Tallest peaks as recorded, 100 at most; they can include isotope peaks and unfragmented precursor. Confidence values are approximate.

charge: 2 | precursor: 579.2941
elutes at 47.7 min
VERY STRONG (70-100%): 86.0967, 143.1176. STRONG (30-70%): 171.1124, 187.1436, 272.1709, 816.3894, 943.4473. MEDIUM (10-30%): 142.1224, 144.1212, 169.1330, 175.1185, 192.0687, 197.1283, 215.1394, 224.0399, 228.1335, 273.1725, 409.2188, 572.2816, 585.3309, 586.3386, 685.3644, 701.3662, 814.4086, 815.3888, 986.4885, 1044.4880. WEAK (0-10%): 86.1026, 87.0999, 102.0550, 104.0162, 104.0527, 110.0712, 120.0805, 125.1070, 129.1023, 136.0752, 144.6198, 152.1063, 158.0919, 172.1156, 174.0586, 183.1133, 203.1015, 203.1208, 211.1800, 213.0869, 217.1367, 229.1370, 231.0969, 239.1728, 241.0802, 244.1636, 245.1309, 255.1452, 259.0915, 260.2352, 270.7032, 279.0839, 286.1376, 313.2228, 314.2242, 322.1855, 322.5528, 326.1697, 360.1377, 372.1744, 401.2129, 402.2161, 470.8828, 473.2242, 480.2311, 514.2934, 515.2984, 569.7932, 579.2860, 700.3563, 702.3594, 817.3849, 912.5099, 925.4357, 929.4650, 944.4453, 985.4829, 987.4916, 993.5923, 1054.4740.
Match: LTEELYSFR (99%)
Modifications: none; Error: -2.4 ppm; Share of listed intensity explained: 42%; Bond coverage: 8 of 8; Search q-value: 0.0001; Protein: Cell division cycle-associated 7-like protein (Cdca7l, Q922M5); Residues: 281-289; Neutral mass: 1156.574 Da; Stretches of unproven order: none
Peaks accounted for: 175.12: y1, 322.19: y2, 409.22: y3, 572.28: y4, 685.36: y5, 814.41: y6, 943.45: y7, 1044.49: y8, 215.14: b2, 473.22: b4, 158.09: y1-NH3, 925.44: y7-H2O, 197.13: b2-H2O, 326.17: b3-H2O, 187.14: a2, 203.10: internal TE-CO, 213.09: internal TE-H2O, 231.10: internal TE, 241.08: internal EE-H2O, 259.09: internal EE, 360.14: internal TEE, 372.17: internal EEL, 86.10: immonium L/I, 102.06: immonium E, 120.08: immonium F, 136.08: immonium Y, 87.10: immonium L/I+i, 944.45: y7+i

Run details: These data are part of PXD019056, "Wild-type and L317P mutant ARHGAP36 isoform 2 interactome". Sample species: Mus musculus. Sample conditions: strain: NIH-3T3; material: fibroblast cells; treatment: retroviral transduction of ARHGAP36-LAP; time: 24 hours after transduction; medium: DMEM with 10% calf serum; extract: LAP tandem affinity purification (anti-GFP and S-protein beads), on-bead digest. Proteins were subjected to digestion with trypsin.